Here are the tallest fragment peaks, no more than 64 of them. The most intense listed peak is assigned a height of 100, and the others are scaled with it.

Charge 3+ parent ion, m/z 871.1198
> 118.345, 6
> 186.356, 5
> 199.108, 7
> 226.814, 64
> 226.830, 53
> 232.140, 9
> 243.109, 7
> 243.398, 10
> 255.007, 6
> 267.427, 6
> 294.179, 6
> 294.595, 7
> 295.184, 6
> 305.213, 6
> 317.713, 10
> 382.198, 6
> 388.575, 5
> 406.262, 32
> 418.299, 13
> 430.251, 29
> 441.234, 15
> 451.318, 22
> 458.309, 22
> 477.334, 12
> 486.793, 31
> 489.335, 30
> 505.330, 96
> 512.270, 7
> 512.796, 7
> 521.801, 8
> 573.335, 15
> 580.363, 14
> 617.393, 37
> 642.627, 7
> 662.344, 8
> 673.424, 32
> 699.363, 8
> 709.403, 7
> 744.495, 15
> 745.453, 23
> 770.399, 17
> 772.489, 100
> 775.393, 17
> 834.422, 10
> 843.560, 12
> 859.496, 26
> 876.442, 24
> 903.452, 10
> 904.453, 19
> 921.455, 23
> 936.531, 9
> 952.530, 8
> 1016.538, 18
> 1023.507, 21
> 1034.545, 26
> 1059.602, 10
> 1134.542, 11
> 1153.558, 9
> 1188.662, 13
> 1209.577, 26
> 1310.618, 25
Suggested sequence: [+304.2071]-LAQQNLSEITGEFTSDDLLGR
Match confidence: firm
Elemental formula: C106[13C]7H184N28[15N]2O40 | Calculated monoisotopic mass: 2610.3462 Da | Share of listed intensity explained: 29% | Bonds covered: 15 of 20 | Precursor neutral mass: 2610.338 Da
Fragment matches: y2 = 232.140, y4 = 458.309, y5 = 573.335, y7 = 775.393, y8 = 876.442, y9 = 1023.507, y11 = 1209.577, y12 = 1310.618, b1 = 418.299, b2 = 489.335, b3 = 617.393, b4 = 745.453, b5 = 859.496, b7 = 1059.602, b8 = 1188.662, y10-H2O = 1134.542, tag ion = 305.213

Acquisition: Digestion protease: trypsin. Analysis was carried out on Orbitrap Fusion Lumos.